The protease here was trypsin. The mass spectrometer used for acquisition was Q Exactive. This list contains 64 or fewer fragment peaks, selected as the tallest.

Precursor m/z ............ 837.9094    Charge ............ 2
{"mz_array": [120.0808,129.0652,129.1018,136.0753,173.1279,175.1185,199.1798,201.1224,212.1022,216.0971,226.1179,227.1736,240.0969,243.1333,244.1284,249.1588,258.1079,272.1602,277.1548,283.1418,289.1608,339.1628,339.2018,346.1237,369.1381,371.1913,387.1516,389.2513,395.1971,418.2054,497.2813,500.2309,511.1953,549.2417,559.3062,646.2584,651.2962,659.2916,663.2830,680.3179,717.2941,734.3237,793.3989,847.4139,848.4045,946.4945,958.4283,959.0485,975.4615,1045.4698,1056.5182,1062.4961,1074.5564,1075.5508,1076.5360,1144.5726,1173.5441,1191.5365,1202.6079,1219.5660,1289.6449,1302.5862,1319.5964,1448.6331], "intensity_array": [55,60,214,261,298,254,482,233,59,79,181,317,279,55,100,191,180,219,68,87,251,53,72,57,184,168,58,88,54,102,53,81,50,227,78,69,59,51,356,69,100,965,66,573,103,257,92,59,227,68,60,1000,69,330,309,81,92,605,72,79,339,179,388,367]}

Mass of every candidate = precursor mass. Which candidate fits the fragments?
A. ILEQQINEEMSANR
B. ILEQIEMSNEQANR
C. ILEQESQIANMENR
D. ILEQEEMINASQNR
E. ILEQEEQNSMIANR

C; ILEQESQIANMENR. Matched fragment ions of the b and y series: 6 for A, 6 for B, 13 for C, 7 for D and 7 for E.

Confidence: confident
Interpreted peaks:
y9 1062.4961
y6 734.3237
y10 1191.5365
y7 847.4139
a2 199.1798
y11 1319.5964
y12 1448.6331
y5 663.2830
b2 227.1736
internal EQ-H2O 240.0969
y1 175.1185
y2 289.1608
y4 549.2417
y8 975.4615
internal EQE-H2O 369.1381
internal EQ 258.1079
y11-NH3 1302.5862
internal LEQ 371.1913
y3 418.2054
y6-NH3 717.2941
y10-H2O 1173.5441
y8-NH3 958.4283
internal LEQE 500.2309
internal SQ 216.0971
y5-NH3 646.2584
y9-NH3 1045.4698
y11-H2O^2+ 651.2962
internal EQE 387.1516
internal LE 243.1333